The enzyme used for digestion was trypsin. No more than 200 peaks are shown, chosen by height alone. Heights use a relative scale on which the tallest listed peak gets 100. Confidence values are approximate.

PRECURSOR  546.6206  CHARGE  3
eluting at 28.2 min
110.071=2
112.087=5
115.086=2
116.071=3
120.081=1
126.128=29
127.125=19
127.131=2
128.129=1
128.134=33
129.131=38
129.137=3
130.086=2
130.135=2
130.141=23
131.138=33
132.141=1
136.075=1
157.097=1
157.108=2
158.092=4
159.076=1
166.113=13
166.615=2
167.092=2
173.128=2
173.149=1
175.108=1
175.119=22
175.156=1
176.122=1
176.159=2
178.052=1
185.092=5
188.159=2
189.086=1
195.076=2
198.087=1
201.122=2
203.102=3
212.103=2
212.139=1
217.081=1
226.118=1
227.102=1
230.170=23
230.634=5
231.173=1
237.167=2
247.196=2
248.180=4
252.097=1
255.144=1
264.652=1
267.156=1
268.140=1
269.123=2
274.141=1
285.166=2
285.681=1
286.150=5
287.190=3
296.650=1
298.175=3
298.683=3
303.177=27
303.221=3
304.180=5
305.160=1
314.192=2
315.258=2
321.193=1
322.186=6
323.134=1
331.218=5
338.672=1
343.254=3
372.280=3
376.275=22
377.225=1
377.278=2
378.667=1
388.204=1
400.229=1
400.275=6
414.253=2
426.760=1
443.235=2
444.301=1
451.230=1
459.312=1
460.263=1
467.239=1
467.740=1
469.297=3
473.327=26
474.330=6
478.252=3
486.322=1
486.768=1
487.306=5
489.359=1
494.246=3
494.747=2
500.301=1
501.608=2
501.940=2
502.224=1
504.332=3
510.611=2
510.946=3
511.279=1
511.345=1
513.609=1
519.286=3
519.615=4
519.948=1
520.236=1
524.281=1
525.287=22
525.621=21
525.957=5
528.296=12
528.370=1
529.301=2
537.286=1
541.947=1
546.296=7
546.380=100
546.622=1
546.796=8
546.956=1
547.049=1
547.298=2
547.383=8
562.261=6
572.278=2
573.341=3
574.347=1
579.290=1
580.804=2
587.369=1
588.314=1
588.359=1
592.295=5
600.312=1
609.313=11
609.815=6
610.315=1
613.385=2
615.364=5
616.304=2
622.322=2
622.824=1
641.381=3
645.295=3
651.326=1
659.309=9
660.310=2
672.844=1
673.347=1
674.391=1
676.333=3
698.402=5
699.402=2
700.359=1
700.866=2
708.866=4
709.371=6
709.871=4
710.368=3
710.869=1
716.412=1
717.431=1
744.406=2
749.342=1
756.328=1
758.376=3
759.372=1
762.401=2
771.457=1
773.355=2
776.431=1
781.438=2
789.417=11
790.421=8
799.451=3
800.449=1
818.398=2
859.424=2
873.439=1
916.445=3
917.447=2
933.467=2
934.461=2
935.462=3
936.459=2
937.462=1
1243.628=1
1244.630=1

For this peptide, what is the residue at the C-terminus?
Arginine, symbol R.

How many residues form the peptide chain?
The peptide has 12 residues.

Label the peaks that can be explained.
175.12 = y1, 166.11 = y2++, 460.26 = y3, 230.63 = y3++, 676.33 = y5, 338.67 = y5++, 388.20 = y6++, 933.47 = y8, 467.24 = y8++, 580.80 = y10++, 331.22 = b1, 478.25 = b2, 592.30 = b3, 762.40 = b5, 157.11 = y1-H2O, 158.09 = y1-NH3, 314.19 = y2-NH3, 443.24 = y3-NH3, 572.28 = y4-NH3, 286.15 = y4-H2O++, 659.31 = y5-NH3, 758.38 = y6-NH3, 859.42 = y7-NH3, 916.45 = y8-NH3, 414.25 = b2-CH4SO, 528.30 = b3-CH4SO, 641.38 = b4-CH4SO, 698.40 = b5-CH4SO, 799.45 = b6-CH4SO, 1243.63 = b10-CH4SO, 303.22 = a1, 525.29 = p-CH4SO+++, 546.62 = p+++, 502.22 = int. SEER, 112.09 = imm. R-NH3, 230.17 = whole tag, 126.13 = tag reporter, 127.13 = tag reporter, 127.13 = tag reporter, 128.13 = tag reporter, 128.13 = tag reporter, 129.13 = tag reporter, 129.14 = tag reporter, 130.14 = tag reporter, 130.14 = tag reporter, 131.14 = tag reporter, 132.14 = tag reporter iso1, 166.62 = y2++ iso1, 176.12 = y1 iso1, 231.17 = whole tag iso1, 467.74 = y8++ iso1, 525.62 = p-CH4SO+++ iso1, 525.96 = p-CH4SO+++ iso2, 529.30 = b3-CH4SO iso1, 546.96 = p+++ iso1, 660.31 = y5-NH3 iso1, 699.40 = b5-CH4SO iso1, 800.45 = b6-CH4SO iso1, 917.45 = y8-NH3 iso1, 1244.63 = b10-CH4SO iso1

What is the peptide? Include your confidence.
[TMT6plex]-TM[Oxidation]NLGTVSEERR (firm)

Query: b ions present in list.
b1, b2, b3 and b5.

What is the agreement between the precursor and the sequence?
We calculate m/z 546.6208, so the error is -0.4 ppm.